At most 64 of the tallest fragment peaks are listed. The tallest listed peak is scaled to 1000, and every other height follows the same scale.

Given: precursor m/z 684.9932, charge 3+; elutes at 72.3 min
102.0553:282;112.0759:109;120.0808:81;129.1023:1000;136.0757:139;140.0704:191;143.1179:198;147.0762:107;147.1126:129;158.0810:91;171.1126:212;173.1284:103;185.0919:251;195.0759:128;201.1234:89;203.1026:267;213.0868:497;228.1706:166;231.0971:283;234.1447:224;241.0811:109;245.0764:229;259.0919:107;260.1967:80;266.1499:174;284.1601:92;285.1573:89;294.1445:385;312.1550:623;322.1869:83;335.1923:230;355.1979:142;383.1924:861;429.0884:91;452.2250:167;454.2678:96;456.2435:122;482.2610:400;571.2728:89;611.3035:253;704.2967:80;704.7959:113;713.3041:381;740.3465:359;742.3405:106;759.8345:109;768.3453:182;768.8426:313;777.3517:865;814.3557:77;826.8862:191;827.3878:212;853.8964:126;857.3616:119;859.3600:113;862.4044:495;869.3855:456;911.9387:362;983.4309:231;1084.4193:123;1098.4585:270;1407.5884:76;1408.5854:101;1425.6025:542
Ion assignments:
y_1+ 147.1126
y_2+ 234.1447
y_3+ 335.1923
y_4+ 482.2610
y_5+ 611.3035
y_6+ 740.3465
y_7+ 869.3855
y_8+ 983.4309
y_9+ 1098.4585
y_12+ 1425.6025
y_12++ 713.3041
y_13++ 777.3517
y_14++ 826.8862
y_15++ 862.4044
y_16++ 911.9387
b_2+ 231.0971
y_1-H2O+ 129.1023
y_12-H2O+ 1407.5884
y_12-NH3+ 1408.5854
y_12-H2O++ 704.2967
y_12-NH3++ 704.7959
y_13-H2O++ 768.3453
y_13-NH3++ 768.8426
y_15-NH3++ 853.8964
b_2-H2O+ 213.0868
b_3-H2O+ 312.1550
b_4-H2O+ 383.1924
a_1+ 102.0553
a_2+ 203.1026
VA-CO internal 143.1179
VA internal 171.1126
TV-CO internal 173.1284
TV internal 201.1234
VK internal 228.1706
EE-H2O internal 241.0811
EN(+0.98) internal 245.0764
EE internal 259.0919
KPTE internal 456.2435
immonium F 120.0808
y_14++ M+1 827.3878
Suggested sequence: ETVAVKPTEN(+0.98)NEEEFTSK (prob. 0.95)
Mods: deamidation on N10
Elemental formula: C87H137N21O36
Monoisotopic mass: 2051.9535 Da
Precursor mass error: +2.1 ppm
Cleavages seen: 14 of 17
Source protein: Eukaryotic translation initiation factor 5B (EIF5B, O60841)
Location: 77-94
Taxon: Homo sapiens
Precursor neutral mass: 2051.958 Da

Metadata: The sample originates from Homo sapiens. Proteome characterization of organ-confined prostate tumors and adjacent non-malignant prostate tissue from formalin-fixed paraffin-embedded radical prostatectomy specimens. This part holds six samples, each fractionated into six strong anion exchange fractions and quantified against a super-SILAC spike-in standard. Sample details: material: prostate tissue, FFPE radical prostatectomy; extract: whole cell protein extract, FASP digest; method: super-SILAC spike-in, SAX fractionation, Q Exactive. The peptides result from digestion with trypsin. The spectra were recorded with HCD fragmentation.